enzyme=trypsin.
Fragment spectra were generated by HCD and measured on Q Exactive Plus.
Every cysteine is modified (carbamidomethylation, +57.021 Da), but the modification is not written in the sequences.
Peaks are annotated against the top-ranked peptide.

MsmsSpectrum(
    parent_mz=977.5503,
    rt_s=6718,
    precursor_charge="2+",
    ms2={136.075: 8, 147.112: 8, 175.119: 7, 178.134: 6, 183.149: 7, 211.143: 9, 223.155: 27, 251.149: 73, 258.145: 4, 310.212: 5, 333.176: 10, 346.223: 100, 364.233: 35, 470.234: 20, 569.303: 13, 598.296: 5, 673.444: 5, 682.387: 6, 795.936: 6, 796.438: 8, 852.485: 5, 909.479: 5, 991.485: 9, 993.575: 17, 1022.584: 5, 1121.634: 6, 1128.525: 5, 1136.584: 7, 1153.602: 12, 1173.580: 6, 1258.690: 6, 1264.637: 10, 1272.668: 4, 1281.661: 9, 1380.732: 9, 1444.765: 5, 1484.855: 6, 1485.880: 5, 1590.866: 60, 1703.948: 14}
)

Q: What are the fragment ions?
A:
147.112  y(1)
333.176  y(3)
470.234  y(4)
569.303  y(5)
682.387  y(6)
993.575  y(9)
1153.602  y(10)
1281.661  y(11)
1380.732  y(12)
1590.866  y(14)
795.936  y(14)++
1703.948  y(15)
852.485  y(15)++
251.149  b(2)
364.233  b(3)
673.444  b(6)
1484.855  b(13)
258.145  y(2)-H2O
1136.584  y(10)-NH3
1264.637  y(11)-NH3
346.223  b(3)-H2O
223.155  a(2)
183.149  internal LP-CO
211.143  internal LP
310.212  internal PLV
796.438  y(14)++ isotope

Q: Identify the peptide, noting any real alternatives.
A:
* HLLPLVQCPTLIVHGEK: very strong

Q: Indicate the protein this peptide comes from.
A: Serine hydrolase BPHL (Bphl, Q8R164), residues 227 to 243.